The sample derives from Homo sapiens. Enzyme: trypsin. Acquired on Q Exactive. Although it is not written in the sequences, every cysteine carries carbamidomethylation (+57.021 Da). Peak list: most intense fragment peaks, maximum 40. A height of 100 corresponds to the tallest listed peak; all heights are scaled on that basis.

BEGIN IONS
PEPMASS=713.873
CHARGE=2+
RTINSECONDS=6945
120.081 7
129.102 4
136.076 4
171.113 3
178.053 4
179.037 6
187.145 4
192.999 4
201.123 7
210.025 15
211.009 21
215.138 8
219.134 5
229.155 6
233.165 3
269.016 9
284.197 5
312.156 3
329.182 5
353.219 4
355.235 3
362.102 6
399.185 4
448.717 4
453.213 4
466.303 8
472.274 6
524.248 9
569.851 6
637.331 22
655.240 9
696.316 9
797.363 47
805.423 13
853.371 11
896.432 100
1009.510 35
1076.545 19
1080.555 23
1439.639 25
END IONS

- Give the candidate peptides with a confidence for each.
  {"SLHDALCVLAQTV": "99%"}

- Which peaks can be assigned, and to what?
  b8 at 896.432 | b7 at 797.363 | b9 at 1009.510 | b10 at 1080.555 | b6 at 637.331 | b5 at 524.248 | b2 at 201.123 | y3-H2O at 329.182 | y2 at 219.134 | int. VLA at 284.197 | b4 at 453.213 | b8 2+ at 448.717 | b7 2+ at 399.185

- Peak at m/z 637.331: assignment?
  m/z: 637.331 | Ion: b6 | Description: the first 6 residues (SLHDAL), charge 1+